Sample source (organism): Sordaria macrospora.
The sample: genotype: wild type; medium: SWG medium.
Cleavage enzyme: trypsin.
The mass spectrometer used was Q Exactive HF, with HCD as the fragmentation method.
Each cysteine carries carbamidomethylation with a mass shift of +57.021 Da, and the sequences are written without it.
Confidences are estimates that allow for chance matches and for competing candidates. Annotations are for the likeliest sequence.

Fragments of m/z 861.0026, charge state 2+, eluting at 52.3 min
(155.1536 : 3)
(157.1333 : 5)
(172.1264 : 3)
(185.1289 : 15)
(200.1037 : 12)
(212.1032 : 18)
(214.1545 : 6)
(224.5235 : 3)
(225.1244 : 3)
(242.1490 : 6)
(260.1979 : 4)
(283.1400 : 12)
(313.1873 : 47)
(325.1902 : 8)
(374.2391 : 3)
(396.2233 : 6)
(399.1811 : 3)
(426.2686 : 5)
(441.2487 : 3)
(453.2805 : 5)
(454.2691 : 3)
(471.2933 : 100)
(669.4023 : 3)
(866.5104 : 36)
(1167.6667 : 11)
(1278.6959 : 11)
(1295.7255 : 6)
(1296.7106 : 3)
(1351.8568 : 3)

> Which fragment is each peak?
- 157.1333: a_2
- 185.1289: b_2
- 200.1037: AQ internal
- 212.1032: PN internal
- 214.1545: QI-CO internal
- 242.1490: QI internal
- 260.1979: y_2
- 283.1400: PNA internal
- 313.1873: b_3
- 374.2391: y_3
- 396.2233: LPNA internal
- 426.2686: b_4
- 441.2487: AQIQ internal
- 453.2805: y_4-H2O
- 454.2691: y_4-NH3
- 471.2933: y_4
- 866.5104: y_8
- 1167.6667: y_11
- 1278.6959: y_12-NH3
- 1295.7255: y_12

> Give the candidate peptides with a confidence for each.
{"IAQIQSTLPNAIPNLK": "99%"}

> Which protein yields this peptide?
U2 small nuclear ribonucleoprotein A' (SMACR_04749, A0A8S9A161), residues 74 to 89.

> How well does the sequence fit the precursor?
Expected m/z 861.0014; deviation +1.4 ppm.